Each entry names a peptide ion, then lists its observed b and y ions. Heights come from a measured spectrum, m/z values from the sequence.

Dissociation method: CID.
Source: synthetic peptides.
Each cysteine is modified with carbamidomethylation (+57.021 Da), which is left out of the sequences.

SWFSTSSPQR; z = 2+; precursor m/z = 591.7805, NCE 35
- 175.119 | 65 y1
- 274.119 | 288 b2
- 303.178 | 19 y2
- 338.175 | 22 y6^2
- 400.230 | 223 y3
- 421.187 | 146 b3
- 455.225 | 59 y8^2
- 487.262 | 314 y4
- 508.219 | 103 b4
- 548.265 | 143 y9^2
- 574.294 | 999 y5
- 609.267 | 53 b5
- 675.342 | 141 y6
- 696.299 | 117 b6
- 762.374 | 328 y7
- 783.331 | 90 b7
- 880.384 | 15 b8
- 909.442 | 537 y8
- 1008.442 | 115 b9

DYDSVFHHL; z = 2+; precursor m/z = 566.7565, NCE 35
- 269.161 | 332 y2
- 277.148 | 21 y4^2
- 279.098 | 395 b2
- 326.682 | 12 y5^2
- 370.198 | 103 y6^2
- 394.124 | 312 b3
- 406.220 | 260 y3
- 427.711 | 477 y7^2
- 432.680 | 3 b7^2
- 481.157 | 213 b4
- 501.209 | 321 b8^2
- 509.243 | 685 y8^2
- 553.288 | 999 y4
- 580.225 | 84 b5
- 652.357 | 319 y5
- 727.293 | 52 b6
- 739.389 | 699 y6
- 854.416 | 842 y7
- 864.352 | 112 b7
- 1001.411 | 123 b8
- 1017.479 | 5 y8

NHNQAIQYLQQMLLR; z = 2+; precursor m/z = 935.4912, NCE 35
- 288.203 | 68 y2
- 366.152 | 72 b3
- 401.287 | 115 y3
- 451.268 | 15 y7^2
- 485.230 | 11 b8^2
- 494.211 | 116 b4
- 532.328 | 195 y4
- 565.248 | 191 b5
- 653.371 | 47 y10^2
- 660.386 | 300 y5
- 669.831 | 26 b11^2
- 678.332 | 431 b6
- 735.351 | 64 b12^2
- 788.445 | 464 y6
- 806.390 | 267 b7
- 809.940 | 88 y13^2
- 848.435 | 48 b14^2
- 878.470 | 530 y14^2
- 901.529 | 491 y7
- 969.454 | 244 b8
- 1064.592 | 625 y8
- 1082.538 | 272 b9
- 1192.651 | 999 y9
- 1210.596 | 155 b10
- 1305.735 | 479 y10
- 1338.655 | 108 b11
- 1376.772 | 458 y11
- 1469.695 | 103 b12
- 1504.830 | 352 y12
- 1582.779 | 106 b13
- 1618.873 | 479 y13
- 1695.864 | 144 b14

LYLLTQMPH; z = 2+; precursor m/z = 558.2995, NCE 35
- 156.077 | 2 y1
- 253.130 | 139 y2
- 277.155 | 563 b2
- 307.142 | 6 y5^2
- 363.684 | 6 y6^2
- 384.170 | 145 y3
- 390.239 | 547 b3
- 420.226 | 125 y7^2
- 501.758 | 73 y8^2
- 503.323 | 302 b4
- 512.229 | 249 y4
- 604.370 | 121 b5
- 613.276 | 905 y5
- 726.360 | 646 y6
- 732.429 | 187 b6
- 839.444 | 999 y7
- 863.470 | 142 b7
- 960.522 | 8 b8
- 1002.508 | 21 y8

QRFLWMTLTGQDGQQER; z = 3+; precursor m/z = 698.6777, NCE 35
- 285.167 | 21 b2
- 304.162 | 139 y2
- 309.154 | 38 y5^2
- 366.203 | 17 b5^2
- 430.696 | 75 y7^2
- 432.220 | 402 y3
- 432.235 | 402 b3
- 459.207 | 286 y8^2
- 482.247 | 174 b7^2
- 509.731 | 297 y9^2
- 538.789 | 398 b8^2
- 545.319 | 234 b4
- 560.279 | 135 y4
- 566.273 | 307 y10^2
- 589.313 | 941 b9^2
- 616.797 | 171 y11^2
- 617.300 | 931 y5
- 682.317 | 747 y12^2
- 731.399 | 224 b5
- 732.327 | 748 y6
- 739.366 | 649 b12^2
- 767.877 | 141 b13^2
- 775.357 | 222 y13^2
- 831.899 | 333 y14^2
- 831.906 | 333 b14^2
- 860.386 | 479 y7
- 862.439 | 298 b6
- 895.936 | 287 b15^2
- 905.433 | 13 y15^2
- 917.407 | 999 y8
- 960.457 | 620 b16^2
- 963.487 | 180 b7
- 983.484 | 208 y16^2
- 1018.455 | 482 y9
- 1076.571 | 264 b8
- 1131.539 | 53 y10
- 1177.619 | 154 b9
- 1234.640 | 53 b10
- 1477.726 | 19 b12

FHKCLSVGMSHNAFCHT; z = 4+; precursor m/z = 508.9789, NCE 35
- 207.118 | 10 b3^2
- 209.081 | 7 y3^2
- 229.453 | 39 b5^3
- 257.124 | 70 y2
- 258.464 | 21 b6^3
- 282.615 | 16 y4^2
- 285.135 | 245 b2
- 287.134 | 35 b4^2
- 291.486 | 10 b7^3
- 296.126 | 19 y7^3
- 310.494 | 21 b8^3
- 318.134 | 17 y5^2
- 325.136 | 14 y8^3
- 343.676 | 235 b5^2
- 354.174 | 20 b9^3
- 375.155 | 58 y6^2
- 383.184 | 35 b10^3
- 387.192 | 226 b6^2
- 413.230 | 144 b3
- 417.155 | 109 y3
- 420.846 | 122 y11^3
- 428.871 | 257 b11^3
- 436.726 | 460 b7^2
- 443.685 | 123 y7^2
- 465.237 | 205 b8^2
- 466.885 | 600 b12^3
- 487.201 | 379 y8^2
- 490.564 | 999 b13^3
- 530.757 | 57 b9^2
- 539.587 | 16 b14^3
- 552.721 | 84 y9^2
- 564.224 | 202 y4
- 573.260 | 99 b4
- 574.273 | 65 b10^2
- 581.232 | 921 y10^2
- 583.594 | 369 y15^3
- 629.280 | 276 y16^3
- 630.766 | 288 y11^2
- 635.261 | 139 y5
- 638.617 | 114 b16^3
- 642.802 | 191 b11^2
- 674.282 | 302 y12^2
- 686.344 | 82 b5
- 699.824 | 42 b12^2
- 730.824 | 73 y13^2
- 735.342 | 72 b13^2
- 749.304 | 93 y6
- 773.376 | 64 b6
- 808.877 | 15 b14^2
- 810.839 | 31 y14^2
- 872.445 | 20 b7
- 874.887 | 3 y15^2
- 886.362 | 31 y7
- 888.892 | 41 b15^2
- 929.466 | 5 b8
- 973.394 | 9 y8
- 1147.539 | 1 b10
- 1284.598 | 1 b11

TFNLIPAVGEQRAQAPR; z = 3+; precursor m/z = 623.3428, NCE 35
- 175.119 | 1 y1
- 236.137 | 1 y4^2
- 249.123 | 89 b2
- 272.172 | 2 y2
- 343.209 | 2 y3
- 349.706 | 3 y6^2
- 363.166 | 49 b3
- 413.736 | 10 y7^2
- 471.267 | 3 y4
- 476.250 | 161 b4
- 478.257 | 14 y8^2
- 506.768 | 34 y9^2
- 542.305 | 3 y5
- 556.302 | 5 y10^2
- 589.334 | 340 b5
- 591.821 | 20 y11^2
- 640.347 | 994 y12^2
- 663.862 | 1 b12^2
- 686.387 | 3 b6
- 696.889 | 418 y13^2
- 698.406 | 4 y6
- 753.431 | 202 y14^2
- 757.424 | 1 b7
- 763.410 | 3 b14^2
- 798.928 | 1 b15^2
- 810.452 | 999 y15^2
- 826.464 | 2 y7
- 847.455 | 2 b16^2
- 856.493 | 5 b8
- 883.987 | 3 y16^2
- 913.514 | 2 b9
- 955.507 | 1 y8
- 1042.557 | 4 b10
- 1170.615 | 1 b11

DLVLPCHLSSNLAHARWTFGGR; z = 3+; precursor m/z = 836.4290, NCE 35
- 269.143 | 1 y5^2
- 289.162 | 1 y3
- 328.187 | 57 b3
- 362.182 | 1 y6^2
- 418.210 | 1 b7^2
- 436.230 | 2 y4
- 440.233 | 5 y7^2
- 441.271 | 12 b4
- 475.751 | 5 y8^2
- 518.268 | 4 b9^2
- 537.278 | 3 y5
- 538.324 | 5 b5
- 544.281 | 10 y9^2
- 579.799 | 7 y10^2
- 636.341 | 8 y11^2
- 675.348 | 5 b12^2
- 693.363 | 9 y12^2
- 698.354 | 5 b6
- 723.357 | 12 y6
- 736.879 | 27 y13^2
- 779.396 | 36 b14^2
- 780.395 | 101 y14^2
- 814.914 | 21 b15^2
- 879.458 | 3 y7
- 905.466 | 88 y16^2
- 948.497 | 15 b8
- 950.495 | 9 y8
- 985.482 | 50 y17^2
- 986.005 | 50 b17^2
- 1034.008 | 999 y18^2
- 1036.528 | 21 b18^2
- 1087.554 | 4 y9
- 1090.550 | 169 y19^2
- 1110.063 | 2 b19^2
- 1122.561 | 3 b10
- 1138.573 | 3 b20^2
- 1140.084 | 39 y20^2
- 1158.592 | 9 y10
- 1167.084 | 10 b21^2
- 1196.626 | 2 y21^2
- 1236.604 | 2 b11
- 1271.676 | 8 y11
- 1349.688 | 1 b12
- 1385.719 | 1 y12
- 1420.725 | 1 b13
- 1472.751 | 1 y13
- 1557.784 | 1 b14
- 1559.783 | 1 y14
- 1628.821 | 1 b15

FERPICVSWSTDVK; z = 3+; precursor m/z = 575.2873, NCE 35
- 181.108 | 2 y3^2
- 217.113 | 6 b3^2
- 246.181 | 190 y2
- 265.640 | 8 b4^2
- 275.148 | 13 y5^2
- 277.118 | 66 b2
- 322.182 | 20 b5^2
- 361.208 | 39 y3
- 368.187 | 103 y6^2
- 402.197 | 595 b6^2
- 411.703 | 146 y7^2
- 433.219 | 80 b3
- 451.731 | 999 b7^2
- 461.237 | 91 y8^2
- 462.256 | 168 y4
- 495.247 | 720 b8^2
- 530.272 | 68 b4
- 541.253 | 143 y9^2
- 549.288 | 691 y5
- 588.287 | 317 b9^2
- 631.803 | 169 b10^2
- 643.356 | 159 b5
- 646.321 | 76 y11^2
- 682.327 | 38 b11^2
- 724.372 | 377 y12^2
- 735.367 | 787 y6
- 739.840 | 333 b12^2
- 788.893 | 163 y13^2
- 789.375 | 163 b13^2
- 803.387 | 198 b6
- 822.399 | 842 y7
- 902.455 | 236 b7
- 921.468 | 248 y8
- 989.487 | 101 b8
- 1081.498 | 11 y9
- 1175.567 | 6 b9

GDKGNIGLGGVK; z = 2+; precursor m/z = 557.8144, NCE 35
- 173.056 | 3 b2
- 246.181 | 10 y2
- 293.153 | 1 b6^2
- 301.151 | 19 b3
- 303.203 | 22 y3
- 321.664 | 1 b7^2
- 322.211 | 16 y7^2
- 358.172 | 40 b4
- 360.224 | 121 y4
- 378.206 | 1 b8^2
- 379.232 | 3 y8^2
- 435.227 | 5 b10^2
- 471.790 | 999 y10^2
- 472.215 | 999 b5
- 473.308 | 77 y5
- 484.762 | 7 b11^2
- 529.304 | 59 y11^2
- 530.330 | 512 y6
- 585.299 | 137 b6
- 642.321 | 23 b7
- 643.414 | 176 y7
- 755.405 | 58 b8
- 757.457 | 171 y8
- 812.426 | 18 b9
- 814.478 | 839 y9
- 869.448 | 26 b10
- 942.573 | 22 y10
- 968.516 | 99 b11
- 1057.600 | 1 y11

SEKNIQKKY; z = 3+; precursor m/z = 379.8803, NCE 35
- 173.092 | 23 b3^2
- 182.081 | 181 y1
- 217.082 | 192 b2
- 219.639 | 5 y3^2
- 230.114 | 5 b4^2
- 283.668 | 17 y4^2
- 286.656 | 38 b5^2
- 310.176 | 100 y2
- 340.211 | 95 y5^2
- 345.177 | 100 b3
- 350.685 | 77 b6^2
- 397.232 | 76 y6^2
- 438.271 | 156 y3
- 459.220 | 104 b4
- 461.279 | 999 y7^2
- 478.780 | 446 b8^2
- 525.801 | 275 y8^2
- 566.330 | 72 y4
- 572.304 | 46 b5
- 679.414 | 6 y5
- 700.362 | 19 b6
- 793.457 | 26 y6
- 828.457 | 51 b7